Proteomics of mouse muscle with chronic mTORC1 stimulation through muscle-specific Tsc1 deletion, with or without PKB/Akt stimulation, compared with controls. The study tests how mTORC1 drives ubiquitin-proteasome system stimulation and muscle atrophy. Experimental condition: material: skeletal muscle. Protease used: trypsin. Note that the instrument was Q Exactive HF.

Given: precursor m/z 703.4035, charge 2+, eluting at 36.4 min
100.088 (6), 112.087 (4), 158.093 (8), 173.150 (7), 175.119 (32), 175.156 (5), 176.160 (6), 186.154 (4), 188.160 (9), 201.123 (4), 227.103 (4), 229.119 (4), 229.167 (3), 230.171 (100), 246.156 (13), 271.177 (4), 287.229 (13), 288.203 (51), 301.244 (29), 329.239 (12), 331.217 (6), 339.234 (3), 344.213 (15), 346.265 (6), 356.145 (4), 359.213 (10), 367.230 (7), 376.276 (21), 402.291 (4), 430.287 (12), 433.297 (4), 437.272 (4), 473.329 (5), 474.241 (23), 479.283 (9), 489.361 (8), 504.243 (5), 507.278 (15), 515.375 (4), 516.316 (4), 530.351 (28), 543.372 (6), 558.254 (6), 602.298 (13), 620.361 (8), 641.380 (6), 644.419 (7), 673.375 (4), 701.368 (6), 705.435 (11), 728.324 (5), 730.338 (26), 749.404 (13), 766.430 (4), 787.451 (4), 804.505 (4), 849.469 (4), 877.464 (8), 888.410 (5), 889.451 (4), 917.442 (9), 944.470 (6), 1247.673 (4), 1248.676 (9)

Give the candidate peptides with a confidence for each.
[TMT6plex]-EDQVSELK[TMT6plex] [secure, 98%]

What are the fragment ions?
* 376.276 = y_1 +K[TMT6plex]
* 489.361 = y_2 +L
* 705.435 = y_4 +SE
* 804.505 = y_5 +V
* 359.213 = b_1 +[TMT6plex]-E
* 474.241 = b_2 +D
* 602.298 = b_3 +Q
* 701.368 = b_4 +V
* 917.442 = b_6 +SE
* 344.213 = y_4-H2O 2+
* 331.217 = a_1
* 673.375 = a_4
* 889.451 = a_6
* 230.171 = whole tag